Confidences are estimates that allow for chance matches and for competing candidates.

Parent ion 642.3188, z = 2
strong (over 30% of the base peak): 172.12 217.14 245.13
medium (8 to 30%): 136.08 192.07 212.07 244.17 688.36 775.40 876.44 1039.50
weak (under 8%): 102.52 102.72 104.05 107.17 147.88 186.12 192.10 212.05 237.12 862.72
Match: MIYTSGTTGQPK
How sure: highly likely, 90%
Alternative assignments: none in contention
Modified residues: none; Elemental formula: C55H90N14O19S; Precursor error: +0.2 ppm; Cleavages seen: 5 of 11; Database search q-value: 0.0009; Measured neutral mass: 1282.623 Da
Annotation: y2 244.17, y7 688.36, y8 775.40, y9 876.44, y10 1039.50, b2 245.13, a2 217.14, imm(M) 104.05, imm(Y) 136.08

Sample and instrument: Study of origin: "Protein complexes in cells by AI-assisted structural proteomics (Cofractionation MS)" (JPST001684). The origin of the sample is Bacillus subtilis subsp. subtilis str. 168. Recorded for this sample: strain: 168. Proteins were digested with trypsin. The data come from Q Exactive.